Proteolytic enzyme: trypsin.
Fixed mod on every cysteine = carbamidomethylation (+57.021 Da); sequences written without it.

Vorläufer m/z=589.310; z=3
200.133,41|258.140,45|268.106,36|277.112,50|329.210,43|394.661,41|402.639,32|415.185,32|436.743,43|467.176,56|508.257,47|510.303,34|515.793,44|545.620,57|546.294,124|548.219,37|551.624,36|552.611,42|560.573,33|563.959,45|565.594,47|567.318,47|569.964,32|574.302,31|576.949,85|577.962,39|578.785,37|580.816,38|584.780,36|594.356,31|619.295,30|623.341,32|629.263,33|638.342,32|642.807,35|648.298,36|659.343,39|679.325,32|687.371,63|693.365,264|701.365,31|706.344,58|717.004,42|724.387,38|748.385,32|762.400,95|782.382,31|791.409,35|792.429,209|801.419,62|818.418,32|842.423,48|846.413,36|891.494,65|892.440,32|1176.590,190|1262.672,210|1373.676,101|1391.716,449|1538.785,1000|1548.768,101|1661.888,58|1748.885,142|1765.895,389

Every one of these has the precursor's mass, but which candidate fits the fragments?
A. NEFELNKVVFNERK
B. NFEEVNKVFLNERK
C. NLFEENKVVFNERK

C = NLFEENKVVFNERK. Matched b and y ions: 6 for A, 1 for B and 9 for C.

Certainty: very high, 99%
Assignments: 546.294 y4, 693.365 y5, 792.429 y6, 891.494 y7, 510.303 y8(2+), 567.318 y9(2+), 1262.672 y10, 1391.716 y11, 1538.785 y12, 1765.895 prec